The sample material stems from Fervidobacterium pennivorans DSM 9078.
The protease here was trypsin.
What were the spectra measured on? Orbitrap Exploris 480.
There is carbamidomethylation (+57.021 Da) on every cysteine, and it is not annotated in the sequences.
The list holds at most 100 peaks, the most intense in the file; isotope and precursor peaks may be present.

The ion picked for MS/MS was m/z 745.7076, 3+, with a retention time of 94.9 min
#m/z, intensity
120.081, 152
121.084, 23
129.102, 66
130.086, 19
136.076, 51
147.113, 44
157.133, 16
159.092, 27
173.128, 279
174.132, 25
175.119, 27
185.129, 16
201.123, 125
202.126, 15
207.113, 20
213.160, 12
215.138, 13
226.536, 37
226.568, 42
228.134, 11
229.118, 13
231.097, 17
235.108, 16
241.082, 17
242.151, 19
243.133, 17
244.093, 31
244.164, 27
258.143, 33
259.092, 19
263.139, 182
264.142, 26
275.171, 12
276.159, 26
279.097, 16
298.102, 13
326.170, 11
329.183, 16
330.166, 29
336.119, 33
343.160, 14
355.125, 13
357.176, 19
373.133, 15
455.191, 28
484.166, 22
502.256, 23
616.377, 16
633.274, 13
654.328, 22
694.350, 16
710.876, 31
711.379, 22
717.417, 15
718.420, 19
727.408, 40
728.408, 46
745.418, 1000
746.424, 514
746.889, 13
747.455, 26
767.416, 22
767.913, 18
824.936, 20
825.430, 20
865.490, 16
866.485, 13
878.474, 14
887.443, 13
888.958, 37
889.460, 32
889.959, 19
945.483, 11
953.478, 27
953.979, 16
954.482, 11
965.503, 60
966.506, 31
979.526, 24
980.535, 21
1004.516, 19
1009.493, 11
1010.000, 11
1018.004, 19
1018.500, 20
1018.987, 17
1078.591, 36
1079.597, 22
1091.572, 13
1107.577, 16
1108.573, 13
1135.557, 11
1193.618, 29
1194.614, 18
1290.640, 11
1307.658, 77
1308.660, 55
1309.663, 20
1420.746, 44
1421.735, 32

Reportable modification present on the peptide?
No modification to report.

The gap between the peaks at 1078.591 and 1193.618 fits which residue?
The spacing of 115.027 matches aspartate (D), whose residue mass is 115.027.

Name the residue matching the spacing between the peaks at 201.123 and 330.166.
The observed gap, 129.043, agrees with the residue mass of glutamate (E), 129.043.

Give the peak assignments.
- 147.11: y(1)
- 276.16: y(2)
- 694.35: y(5)
- 878.47: y(7)
- 965.50: y(8)
- 1078.59: y(9)
- 1193.62: y(10)
- 1307.66: y(11)
- 654.33: y(11)²⁺
- 1420.75: y(12)
- 710.88: y(12)²⁺
- 767.42: y(13)²⁺
- 824.94: y(14)²⁺
- 888.96: y(16)²⁺
- 953.48: y(17)²⁺
- 1018.00: y(18)²⁺
- 201.12: b(2)
- 330.17: b(3)
- 129.10: y(1)-H2O
- 130.09: y(1)-NH3
- 258.14: y(2)-H2O
- 1290.64: y(11)-NH3
- 173.13: a(2)
- 157.13: internal AL-CO
- 185.13: internal AL
- 215.14: internal LE-CO
- 228.13: internal IN
- 229.12: internal DI
- 231.10: internal EE-CO
- 241.08: internal EE-H2O
- 243.13: internal LE
- 244.09: internal GAD
- 259.09: internal EE
- 343.16: internal IND
- 357.18: internal GADI
- 373.13: internal EGAD
- 120.08: imm. F
- 121.08: imm. F iso1
- 174.13: a(2) iso1
- 202.13: b(2) iso1
- 711.38: y(12)²⁺ iso1
- 767.91: y(13)²⁺ iso1
- 825.43: y(14)²⁺ iso1
- 889.46: y(16)²⁺ iso1
- 889.96: y(16)²⁺ iso2
- 953.98: y(17)²⁺ iso1
- 954.48: y(17)²⁺ iso2
- 966.51: y(8) iso1
- 1018.50: y(18)²⁺ iso1
- 1079.60: y(9) iso1
- 1194.61: y(10) iso1
- 1308.66: y(11) iso1
- 1309.66: y(11) iso2

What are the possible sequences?
* SLEEGADIINDISALRFDEK (very high)

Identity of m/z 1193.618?
Peak at m/z 1193.618, assigned y(10): the last 10 residues (DISALRFDEK), charge 1+.

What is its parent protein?
Dihydropteroate synthase (Ferpe_0336, H9UAD4), residues 109 to 128.

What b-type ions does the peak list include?
b2 and b3.